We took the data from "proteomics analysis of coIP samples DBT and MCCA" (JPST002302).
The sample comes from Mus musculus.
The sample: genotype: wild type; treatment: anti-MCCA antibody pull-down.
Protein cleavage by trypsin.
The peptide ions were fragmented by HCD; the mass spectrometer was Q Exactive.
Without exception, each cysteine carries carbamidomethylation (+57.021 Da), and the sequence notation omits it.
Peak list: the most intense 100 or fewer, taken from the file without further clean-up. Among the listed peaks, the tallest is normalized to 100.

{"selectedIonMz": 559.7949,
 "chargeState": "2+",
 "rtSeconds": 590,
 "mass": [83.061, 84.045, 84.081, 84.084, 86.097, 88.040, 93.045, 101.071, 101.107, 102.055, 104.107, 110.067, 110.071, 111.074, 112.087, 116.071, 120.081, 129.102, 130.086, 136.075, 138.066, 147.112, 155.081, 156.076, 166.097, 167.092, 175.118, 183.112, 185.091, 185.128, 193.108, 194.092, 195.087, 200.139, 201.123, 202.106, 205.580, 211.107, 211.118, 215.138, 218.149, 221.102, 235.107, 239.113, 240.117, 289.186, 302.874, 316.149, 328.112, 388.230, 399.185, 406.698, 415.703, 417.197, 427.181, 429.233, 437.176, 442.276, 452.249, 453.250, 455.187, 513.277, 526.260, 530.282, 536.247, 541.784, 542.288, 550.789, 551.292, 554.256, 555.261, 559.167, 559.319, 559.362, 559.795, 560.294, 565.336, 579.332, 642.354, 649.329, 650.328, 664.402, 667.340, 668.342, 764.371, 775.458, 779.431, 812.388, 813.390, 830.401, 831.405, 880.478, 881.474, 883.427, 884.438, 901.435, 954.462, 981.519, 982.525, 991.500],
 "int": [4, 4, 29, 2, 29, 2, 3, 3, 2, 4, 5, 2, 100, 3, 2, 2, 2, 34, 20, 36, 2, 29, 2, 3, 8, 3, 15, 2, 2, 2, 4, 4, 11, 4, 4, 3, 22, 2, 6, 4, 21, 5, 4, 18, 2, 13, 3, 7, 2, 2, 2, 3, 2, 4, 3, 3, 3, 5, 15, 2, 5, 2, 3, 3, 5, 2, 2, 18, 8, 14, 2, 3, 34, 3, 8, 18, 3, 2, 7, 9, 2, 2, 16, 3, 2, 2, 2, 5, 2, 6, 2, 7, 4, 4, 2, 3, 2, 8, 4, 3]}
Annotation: 147.112 y1, 218.149 y2, 289.186 y3, 452.249 y4, 565.336 y5, 664.402 y6, 779.431 y7, 880.478 y8, 981.519 y9, 239.113 b2, 455.187 b4, 554.256 b5, 667.340 b6, 830.401 b7, 415.703 b7 2+, 901.435 b8, 129.102 y1-H2O, 130.086 y1-NH3, 200.139 y2-H2O, 201.123 y2-NH3, 221.102 b2-H2O, 437.176 b4-H2O, 536.247 b5-H2O, 649.329 b6-H2O, 812.388 b7-H2O, 406.698 b7-H2O 2+, 883.427 b8-H2O, 954.462 b9-H2O, 211.118 a2, 526.260 a5, 550.789 precursor-H2O 2+, 559.795 precursor 2+, 235.107 internal-YA, 316.149 internal-TDV, 417.197 internal-TTDV, 429.233 internal-TDVI, 84.081 immonium K-NH3, 86.097 immonium L/I, 88.040 immonium D, 101.107 immonium K, 110.071 immonium H, 136.075 immonium Y, 111.074 immonium H 13C, 240.117 b2 13C, 453.250 y4 13C, 551.292 precursor-H2O 2+ 13C, 555.261 b5 13C, 650.328 b6-H2O 13C, 668.342 b6 13C, 813.390 b7-H2O 13C, 831.405 b7 13C, 881.474 y8 13C, 884.438 b8-H2O 13C, 982.525 y9 13C
Peptide: HTTDVIYAAK
Reliability: 99%
Competing matches: none
Mods: none; Precursor mass error: -1.4 ppm; Matched intensity: 72%; Backbone bonds with an ion: 9 of 9; Protein match: Catenin alpha-3 (Ctnna3, Q65CL1); Location: 727-736; Protein's organism: Mus musculus; Order taken from the database: none